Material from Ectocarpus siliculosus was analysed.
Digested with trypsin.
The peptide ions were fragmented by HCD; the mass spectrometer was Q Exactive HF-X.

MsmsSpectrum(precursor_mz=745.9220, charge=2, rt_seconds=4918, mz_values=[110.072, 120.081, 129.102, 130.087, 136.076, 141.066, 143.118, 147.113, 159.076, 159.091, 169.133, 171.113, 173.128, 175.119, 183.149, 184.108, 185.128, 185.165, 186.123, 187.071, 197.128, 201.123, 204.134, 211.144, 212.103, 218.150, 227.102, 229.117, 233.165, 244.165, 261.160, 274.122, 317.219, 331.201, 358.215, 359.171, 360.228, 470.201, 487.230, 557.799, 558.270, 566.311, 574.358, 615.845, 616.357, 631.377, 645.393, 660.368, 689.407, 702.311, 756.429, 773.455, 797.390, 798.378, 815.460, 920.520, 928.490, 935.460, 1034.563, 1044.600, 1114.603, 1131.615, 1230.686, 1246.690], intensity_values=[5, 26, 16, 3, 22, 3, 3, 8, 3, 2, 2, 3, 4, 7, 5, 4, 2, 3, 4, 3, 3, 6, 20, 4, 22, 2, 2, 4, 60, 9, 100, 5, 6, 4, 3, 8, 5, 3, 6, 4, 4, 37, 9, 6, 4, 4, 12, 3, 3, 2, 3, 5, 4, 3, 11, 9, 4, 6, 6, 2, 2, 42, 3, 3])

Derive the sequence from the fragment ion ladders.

Neutral precursor mass: 1489.829 Da, from m/z 745.9220 at charge 2+.

We read the y series from the C-terminus, starting from water plus a proton (19.018):
y1 147.113: +128.095 = K
y2 204.134: +57.021 = G
y3 317.219: +113.085 = L/I
y? 574.358: +257.139 = a gap that fits E + K, or R + T (order open)
y? 645.393: +71.035 = A
y? 773.455: +128.062 = Q
y? 920.520: +147.065 = F
y? 1034.563: +114.043 = N
y? 1131.615: +97.052 = P
y? 1230.686: +99.071 = V
From the last y ion to the whole peptide (MH+): 260.15 = a gap that fits F + L/I (order open)

b ions: N-terminus first, starting mass one proton (1.007):
b2 261.160: +260.153 = a gap that fits F + L/I (order open)
b3 360.228: +99.068 = V

Result: (260.153 Da)VPNFQA(257.139 Da)LGK, incomplete where a mass is shown. Read L as L or I.

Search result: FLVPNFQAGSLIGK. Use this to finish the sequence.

FL weighs 260.152, for the gap of 260.153.
GSL weighs 257.138, for the gap of 257.139.
The whole peptide comes to 1489.829 Da, against 1489.829 measured.

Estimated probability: 99%
Ions assigned: 120.081 (immonium F); 129.102 (y1-H2O); 130.087 (y1-NH3); 143.118 (internal-IG-CO); 147.113 (y1); 169.133 (internal-VP-CO); 171.113 (internal-IG); 173.128 (internal-SL-CO); 184.108 (internal-PN-CO); 186.123 (y2-H2O); 197.128 (internal-VP); 201.123 (internal-SL); 204.134 (y2); 212.103 (internal-PN); 233.165 (a2); 261.160 (b2); 317.219 (y3); 359.171 (internal-PNF); 360.228 (b3); 487.230 (internal-PNFQ); 557.799 (y11-NH3^2); 558.270 (internal-PNFQA); 566.311 (y11^2); 574.358 (y6); 615.845 (y12^2); 645.393 (y7); 756.429 (y8-NH3); 773.455 (y8); 920.520 (y9); 1034.563 (y10); 1131.615 (y11); 1230.686 (y12)